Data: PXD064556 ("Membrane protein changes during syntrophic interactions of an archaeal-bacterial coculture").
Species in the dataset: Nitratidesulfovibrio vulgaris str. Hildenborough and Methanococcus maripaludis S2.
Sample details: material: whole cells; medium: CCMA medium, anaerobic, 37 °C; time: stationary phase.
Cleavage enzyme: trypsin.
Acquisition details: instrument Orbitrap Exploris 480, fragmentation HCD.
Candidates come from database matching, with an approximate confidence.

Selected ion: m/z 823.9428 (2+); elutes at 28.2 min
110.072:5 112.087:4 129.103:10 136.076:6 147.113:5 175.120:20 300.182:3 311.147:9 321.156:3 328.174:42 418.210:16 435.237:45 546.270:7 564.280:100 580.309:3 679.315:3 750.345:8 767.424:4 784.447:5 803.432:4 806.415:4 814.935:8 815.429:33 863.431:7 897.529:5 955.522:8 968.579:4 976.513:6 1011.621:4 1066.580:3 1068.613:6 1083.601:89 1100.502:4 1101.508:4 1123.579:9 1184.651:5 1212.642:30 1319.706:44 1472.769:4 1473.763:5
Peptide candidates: {"NGRPVFLIADEPYR": "99%"}
Mods: none
Calculated mass: 1645.8576 Da
Precursor error: +8.1 ppm
Intensity explained: 90%
Bond coverage: 9 of 13
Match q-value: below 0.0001
Precursor neutral mass: 1645.871 Da
Fragment ions: Imm-R-NH3 (112.087) | Imm-Y (136.076) | y_1 (175.120) | a_3 (300.182) | b_3-NH3 (311.147) | y_2-NH3 (321.156) | b_3 (328.174) | y_3-NH3 (418.210) | y_3 (435.237) | y_4-H2O (546.270) | y_4 (564.280) | y_6 (750.345) | b_7-NH3 (767.424) | b_7 (784.447) | precursor-H2O++ (814.935) | precursor-NH3++ (815.429) | y_7 (863.431) | b_8 (897.529) | b_9 (968.579) | y_8 (976.513) | b_10-NH3 (1066.580) | b_10 (1083.601) | y_9 (1123.579) | a_11 (1184.651) | b_11 (1212.642) | y_11 (1319.706) | b_13 (1472.769) | b_13 isotope (1473.763)